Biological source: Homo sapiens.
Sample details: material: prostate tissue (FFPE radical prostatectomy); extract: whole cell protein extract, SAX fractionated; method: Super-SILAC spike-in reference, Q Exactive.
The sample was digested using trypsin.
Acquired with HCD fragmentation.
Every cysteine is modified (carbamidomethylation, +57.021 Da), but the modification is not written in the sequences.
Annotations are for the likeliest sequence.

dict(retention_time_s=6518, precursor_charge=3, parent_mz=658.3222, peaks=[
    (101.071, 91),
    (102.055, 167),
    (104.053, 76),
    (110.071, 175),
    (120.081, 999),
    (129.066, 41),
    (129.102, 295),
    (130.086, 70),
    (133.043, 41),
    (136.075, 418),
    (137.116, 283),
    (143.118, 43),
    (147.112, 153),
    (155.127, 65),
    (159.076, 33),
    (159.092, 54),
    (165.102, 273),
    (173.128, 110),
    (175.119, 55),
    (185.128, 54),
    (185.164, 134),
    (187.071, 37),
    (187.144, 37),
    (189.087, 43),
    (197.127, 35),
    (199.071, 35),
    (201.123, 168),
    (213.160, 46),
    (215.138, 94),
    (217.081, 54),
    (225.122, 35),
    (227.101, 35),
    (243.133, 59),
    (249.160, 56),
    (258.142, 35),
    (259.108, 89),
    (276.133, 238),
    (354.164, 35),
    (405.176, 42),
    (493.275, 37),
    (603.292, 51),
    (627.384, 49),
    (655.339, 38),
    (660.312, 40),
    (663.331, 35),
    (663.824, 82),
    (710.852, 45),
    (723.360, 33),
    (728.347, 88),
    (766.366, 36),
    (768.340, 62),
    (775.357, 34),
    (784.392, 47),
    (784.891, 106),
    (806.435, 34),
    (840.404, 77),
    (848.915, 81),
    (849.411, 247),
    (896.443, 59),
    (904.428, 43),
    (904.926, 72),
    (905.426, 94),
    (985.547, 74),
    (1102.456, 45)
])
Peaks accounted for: 147.11 (y1), 768.34 (y6), 896.44 (y7), 663.82 (y11 2+), 728.35 (y12 2+), 784.89 (y13 2+), 276.13 (b2), 405.18 (b3), 849.41 (b14 2+), 129.10 (y1-H2O), 130.09 (y1-NH3), 258.14 (y2-H2O), 904.43 (y15-H2O 2+), 259.11 (b2-NH3), 840.40 (b14-H2O 2+), 904.93 (b15-H2O 2+), 101.07 (imm. Q), 102.06 (imm. E), 120.08 (imm. F), 905.43 (b15-H2O 2+ iso1)
Best match: FQELESETLKSEEFQ[Deamidated]K
Probability correct: 99%
Modified residues: deamidation on Q15; Molecular formula: C87H133N19O33; Calculated mass: 1971.9313 Da; Explained intensity: 48%; Cleavages seen: 8 of 15; Protein: Prostatic acid phosphatase (ACP3, P15309); Location: 164-179; Neutral mass: 1971.945 Da